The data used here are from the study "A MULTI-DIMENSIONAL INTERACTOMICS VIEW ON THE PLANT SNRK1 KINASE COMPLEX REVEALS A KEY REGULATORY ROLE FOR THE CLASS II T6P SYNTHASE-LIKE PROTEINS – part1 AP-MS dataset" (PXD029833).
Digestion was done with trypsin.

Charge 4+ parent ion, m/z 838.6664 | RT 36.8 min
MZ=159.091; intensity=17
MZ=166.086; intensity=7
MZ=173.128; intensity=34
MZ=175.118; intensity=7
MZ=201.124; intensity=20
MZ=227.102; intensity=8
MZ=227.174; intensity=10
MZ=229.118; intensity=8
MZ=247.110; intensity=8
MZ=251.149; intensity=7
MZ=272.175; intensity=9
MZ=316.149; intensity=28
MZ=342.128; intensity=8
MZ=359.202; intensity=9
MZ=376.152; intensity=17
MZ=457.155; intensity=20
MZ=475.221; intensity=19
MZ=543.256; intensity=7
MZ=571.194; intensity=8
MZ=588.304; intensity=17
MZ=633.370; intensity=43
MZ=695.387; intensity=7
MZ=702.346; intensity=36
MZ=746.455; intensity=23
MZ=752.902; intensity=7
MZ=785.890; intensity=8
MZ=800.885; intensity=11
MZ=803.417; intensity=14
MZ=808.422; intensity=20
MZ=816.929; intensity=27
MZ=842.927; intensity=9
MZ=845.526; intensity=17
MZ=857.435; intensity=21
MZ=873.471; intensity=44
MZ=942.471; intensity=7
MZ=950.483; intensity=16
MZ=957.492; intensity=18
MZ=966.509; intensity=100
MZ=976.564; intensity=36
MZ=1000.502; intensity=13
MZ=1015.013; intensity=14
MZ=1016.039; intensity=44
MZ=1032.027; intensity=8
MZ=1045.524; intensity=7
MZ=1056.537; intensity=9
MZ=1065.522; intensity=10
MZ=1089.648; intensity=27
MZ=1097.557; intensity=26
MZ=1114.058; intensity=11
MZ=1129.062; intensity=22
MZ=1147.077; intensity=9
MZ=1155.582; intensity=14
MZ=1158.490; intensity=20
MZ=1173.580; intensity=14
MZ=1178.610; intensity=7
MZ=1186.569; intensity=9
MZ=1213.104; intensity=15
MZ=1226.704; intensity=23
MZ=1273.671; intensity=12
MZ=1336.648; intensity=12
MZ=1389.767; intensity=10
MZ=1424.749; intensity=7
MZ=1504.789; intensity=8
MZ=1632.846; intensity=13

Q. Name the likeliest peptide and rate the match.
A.
1. VM(+15.99)EVINPEDDYVWIQDYHLMVLPTFLR - very strong

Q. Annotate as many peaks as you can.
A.
159.091  W immonium
175.118  y1
201.124  int. EV-CO
227.102  int. PE
229.118  int. EV
247.110  b2
251.149  int. HL
342.128  int. PED
376.152  b3
457.155  int. PEDD
475.221  b4
543.256  int. WIQD
588.304  b5
633.370  y5
695.387  y11^2
702.346  b6
746.455  y6
752.902  y12^2
808.422  y13-NH3^2
816.929  y13^2
845.526  y7
873.471  y14^2
966.509  y15^2
976.564  y8
1016.039  y16^2
1089.648  y9
1158.490  b10
1226.704  y10
1389.767  y11
1504.789  y12
1632.846  y13

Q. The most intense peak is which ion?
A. At m/z 966.509 the ion is y15^2, which denotes the last 15 residues (WIQDYHLMVLPTFLR), charge 2+.